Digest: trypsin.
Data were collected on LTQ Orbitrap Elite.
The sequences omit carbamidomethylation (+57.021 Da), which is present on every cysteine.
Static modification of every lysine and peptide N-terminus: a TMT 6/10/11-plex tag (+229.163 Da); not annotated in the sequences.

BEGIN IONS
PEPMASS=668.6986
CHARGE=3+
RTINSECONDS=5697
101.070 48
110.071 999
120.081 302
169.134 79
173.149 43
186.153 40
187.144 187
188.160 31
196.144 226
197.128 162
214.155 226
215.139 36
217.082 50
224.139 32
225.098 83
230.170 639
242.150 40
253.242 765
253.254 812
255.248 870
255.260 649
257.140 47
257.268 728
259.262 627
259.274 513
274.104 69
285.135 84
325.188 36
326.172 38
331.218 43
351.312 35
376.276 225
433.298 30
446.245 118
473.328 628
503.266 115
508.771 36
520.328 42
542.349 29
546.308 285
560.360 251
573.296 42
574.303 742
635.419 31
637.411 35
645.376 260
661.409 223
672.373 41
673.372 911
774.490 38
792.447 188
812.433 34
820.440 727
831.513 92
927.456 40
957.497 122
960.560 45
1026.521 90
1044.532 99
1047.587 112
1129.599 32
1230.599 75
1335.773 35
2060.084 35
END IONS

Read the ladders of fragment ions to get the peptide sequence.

Precursor m/z = 668.6986, charge = 3+, neutral mass = 2003.074 Da.

The y series goes from the C-terminus, and its starting value is water plus a proton (19.018):
y1 376.276: +357.258 = K(+229.16)
y2 473.328: +97.052 = P
y3 560.360: +87.032 = S
y4 661.409: +101.049 = T
y5 774.490: +113.081 = L/I
y6 831.513: +57.023 = G
y7 960.560: +129.047 = E
y8 1047.587: +87.027 = S
Subtracting the last y ion from MH+: 956.49 = a gap, not read here

The b ladder begins at 1.007 (a proton) and is read from the N-terminus:
b1 331.218: +330.211 = T with the terminal +229.16
b2 446.245: +115.027 = maybe D
b3 503.266: +57.021 = G
b4 574.303: +71.037 = A
b5 673.372: +99.069 = V
b6 820.440: +147.068 = F
b7 957.497: +137.057 = H
b8 1044.532: +87.035 = S
b? 1230.599: +186.067 = tentatively W, or A + D, or E + G, order unknown

Result: T<gap 115.027>GAVFHSEGLTSPK, incomplete where a mass is shown. Leu and Ile weigh the same, so both are written L.

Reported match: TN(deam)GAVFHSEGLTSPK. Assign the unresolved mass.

- N(deam): calculated 115.027, observed 115.027
The peptide's calculated mass is 2003.073 Da.

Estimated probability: 99%
Peak identities: {"immonium H": 110.07, "immonium F": 120.08, "LT-CO internal": 187.14, "LT-H2O internal": 197.13, "LT internal": 215.14, "SE internal": 217.08, "HS internal": 225.10, "tag ion": 230.17, "FH-CO internal": 257.14, "SEG internal": 274.10, "FH internal": 285.14, "b(1)": 331.22, "y(1)": 376.28, "b(2)": 446.25, "y(2)": 473.33, "b(3)": 503.27, "y(3)-H2O": 542.35, "a(4)": 546.31, "y(3)": 560.36, "b(4)": 574.30, "a(5)": 645.38, "y(4)": 661.41, "b(5)": 673.37, "y(5)": 774.49, "a(6)": 792.45, "b(6)": 820.44, "y(6)": 831.51, "b(7)": 957.50, "y(7)": 960.56, "b(8)-H2O": 1026.52, "b(8)": 1044.53, "y(8)": 1047.59, "b(10)": 1230.60}